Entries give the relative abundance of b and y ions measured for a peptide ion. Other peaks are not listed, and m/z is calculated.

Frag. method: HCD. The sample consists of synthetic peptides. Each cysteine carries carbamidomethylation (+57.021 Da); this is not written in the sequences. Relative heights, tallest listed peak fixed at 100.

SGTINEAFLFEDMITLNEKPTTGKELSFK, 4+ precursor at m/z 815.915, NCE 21
145.061 5 b2
147.113 3 y1
246.108 38 b3
359.193 23 b4
473.235 10 b5
554.306 8 y10^2
564.977 5 y15^3
602.278 14 b6
602.672 6 y16^3
618.353 6 y11^2
646.352 6 y17^3
673.315 13 b7
682.875 4 y12^2
684.694 4 y18^3
727.708 14 y19^3
739.896 21 y13^2
776.731 41 y20^3
796.438 26 y14^2
814.426 41 y21^3
820.384 13 b8
846.962 72 y15^2
863.449 63 y22^3
887.128 73 y23^3
903.504 36 y16^2
930.142 33 y24^3
933.468 17 b9
968.156 100 y25^3
1005.851 25 y26^3
1026.538 29 y18^2
1039.534 6 y27^3
1080.536 5 b10
1091.059 30 y19^2
1107.604 5 y10
1164.593 44 y20^2
1221.135 21 y21^2
1294.669 11 y22^2
1324.606 7 b12
1330.188 6 y23^2
1455.646 4 b13

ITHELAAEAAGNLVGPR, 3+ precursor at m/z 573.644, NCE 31
175.119 16 y1
215.139 10 b2
272.172 7 y2
328.198 6 y6^2
329.193 64 y3
428.262 75 y4
433.224 16 b8^2
468.743 20 b9^2
481.241 11 b4
504.261 6 b10^2
541.346 18 y5
589.794 9 b12^2
594.325 12 b5
646.336 27 b13^2
655.389 23 y6
665.362 23 b6
712.410 100 y7
736.399 33 b7
783.447 43 y8
854.484 19 y9
865.441 48 b8
936.479 31 b9
1007.516 5 b10
1178.580 5 b12

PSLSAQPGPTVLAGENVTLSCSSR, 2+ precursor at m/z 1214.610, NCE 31
175.119 6 y1
185.092 18 b2
262.151 4 y2
298.176 25 b3
349.183 8 y3
385.208 29 b4
456.245 25 b5
509.214 10 y4
584.304 66 b6
596.246 32 y5
681.357 7 b7
709.330 13 y6
738.378 6 b8
810.377 25 y7
835.431 1 b9
845.925 4 y16^2
874.436 1 y17^2
909.446 8 y8
922.962 50 y18^2
936.479 5 b10
986.991 2 y19^2
1023.489 17 y9
1035.547 9 b11
1148.631 3 b12
1152.531 7 y10
1209.553 40 y11
1219.668 3 b13
1280.590 39 y12
1393.674 39 y13
1492.742 9 y14
1519.775 1 b16
1593.790 3 y15
1618.844 1 b17
1690.843 14 y16
1747.864 13 y17
1844.917 100 y18
1972.976 2 y19

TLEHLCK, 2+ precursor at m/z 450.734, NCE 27
147.113 56 y1
215.139 53 b2
279.147 5 y4^2
307.143 30 y2
343.668 22 y5^2
400.210 37 y6^2
420.228 28 y3
481.241 4 b4
557.286 48 y4
594.325 11 b5
686.329 100 y5
754.355 10 b6
799.413 5 y6

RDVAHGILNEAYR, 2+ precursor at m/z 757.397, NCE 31
175.119 100 y1
272.135 54 b2
371.204 11 b3
409.219 64 y3
442.241 12 b4
536.780 14 y9^2
553.291 35 b10^2
579.300 24 b5
588.810 41 b11^2
636.321 15 b6
670.341 14 b12^2
679.347 24 y12^2
765.389 14 y6
862.489 12 b8
878.473 11 y7
935.495 43 y8
976.532 12 b9
1072.553 29 y9
1105.575 43 b10
1143.591 22 y10
1176.612 21 b11
1242.659 40 y11
1339.675 38 b12
1357.686 29 y12